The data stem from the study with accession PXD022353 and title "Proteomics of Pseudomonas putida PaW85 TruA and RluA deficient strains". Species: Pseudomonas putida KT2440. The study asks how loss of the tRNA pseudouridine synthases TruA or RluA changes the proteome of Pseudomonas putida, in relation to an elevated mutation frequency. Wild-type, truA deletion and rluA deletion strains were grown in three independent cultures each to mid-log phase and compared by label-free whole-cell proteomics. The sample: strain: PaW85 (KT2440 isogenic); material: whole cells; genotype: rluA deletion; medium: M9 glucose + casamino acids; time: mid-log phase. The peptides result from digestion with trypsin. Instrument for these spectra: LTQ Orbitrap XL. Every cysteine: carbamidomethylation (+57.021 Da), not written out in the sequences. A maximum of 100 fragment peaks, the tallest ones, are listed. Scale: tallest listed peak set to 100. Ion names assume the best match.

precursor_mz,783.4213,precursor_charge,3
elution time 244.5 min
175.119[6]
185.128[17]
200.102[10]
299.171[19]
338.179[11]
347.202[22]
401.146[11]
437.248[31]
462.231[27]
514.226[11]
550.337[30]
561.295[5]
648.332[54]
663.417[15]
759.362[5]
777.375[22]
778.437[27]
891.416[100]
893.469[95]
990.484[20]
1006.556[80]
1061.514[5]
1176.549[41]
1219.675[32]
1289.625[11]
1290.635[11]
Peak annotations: 175.119 y1 | 338.179 y2 | 437.248 y3 | 550.337 y4 | 663.417 y5 | 778.437 y6 | 893.469 y7 | 1006.556 y8 | 1219.675 y11 | 185.128 b2
Leading candidate: ALYSPLLNEQGGVIDDLIVYR (confidence 99%)
PTMs: none
Formula: C107H170N26O33
Intensity explained: 48%
Cleavages seen: 10 of 20
Source protein: Aminomethyltransferase (gcvT, Q88CI7)
Neutral mass: 2347.242 Da
Order not fixed by the main ion series: A1-L2, Y3-Q10, G11-V13
Apparently also in the isolation window: GMETIQVAQVIDAVNESVDATR, charge 3, m/z 782.72; its peaks: 347.202 y3 | 462.231 y4 | 561.295 y5 | 648.332 y6 | 777.375 y7 | 891.416 y8 | 990.484 y9 | 1061.514 y10 | 1176.549 y11 | 1289.625 y12